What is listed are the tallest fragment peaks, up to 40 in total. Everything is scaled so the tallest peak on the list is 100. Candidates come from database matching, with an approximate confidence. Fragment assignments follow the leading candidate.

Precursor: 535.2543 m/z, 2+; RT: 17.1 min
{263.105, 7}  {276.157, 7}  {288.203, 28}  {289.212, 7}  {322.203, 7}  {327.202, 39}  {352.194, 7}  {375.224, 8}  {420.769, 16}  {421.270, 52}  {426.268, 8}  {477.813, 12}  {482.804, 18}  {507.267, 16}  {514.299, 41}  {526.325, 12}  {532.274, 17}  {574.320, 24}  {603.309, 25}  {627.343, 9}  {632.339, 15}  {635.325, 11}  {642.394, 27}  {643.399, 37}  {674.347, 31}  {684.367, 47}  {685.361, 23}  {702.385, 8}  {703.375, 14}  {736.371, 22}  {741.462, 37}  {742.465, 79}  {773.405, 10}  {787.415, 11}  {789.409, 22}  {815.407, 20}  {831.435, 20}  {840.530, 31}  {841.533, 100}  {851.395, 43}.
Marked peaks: 851.395 -> y7 | 736.371 -> y6 | 507.267 -> y4 | 635.325 -> y5
Call: AFDTQFQGR 90%
Mods: none | Chemical formula: C47H68N14O15 | Theoretical neutral mass: 1068.4989 Da | Matched intensity: 10% | Cleavages seen: 4 of 8 | Protein: Proline--tRNA ligase (proS, Q1CXV1) | Location: 243-251 | Protein's organism: Myxococcus xanthus | Observed mass: 1068.494 Da | Residues whose order the peaks leave open: A1-F2, F6-R9
Probably co-isolated: NIVVKPELR/2 at m/z 534.33, with 288.203 -> y2 | 327.202 -> b3 | 426.268 -> b4 | 514.299 -> y4 | 642.394 -> y5 | 741.462 -> y6 | 840.530 -> y7

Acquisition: Sample source (organism): Myxococcus xanthus DK 1622. Experimental condition: strain: DK1622 background; material: cells. Proteolysis was carried out with trypsin. Note that the data were acquired on Orbitrap Exploris 480 with HCD fragmentation.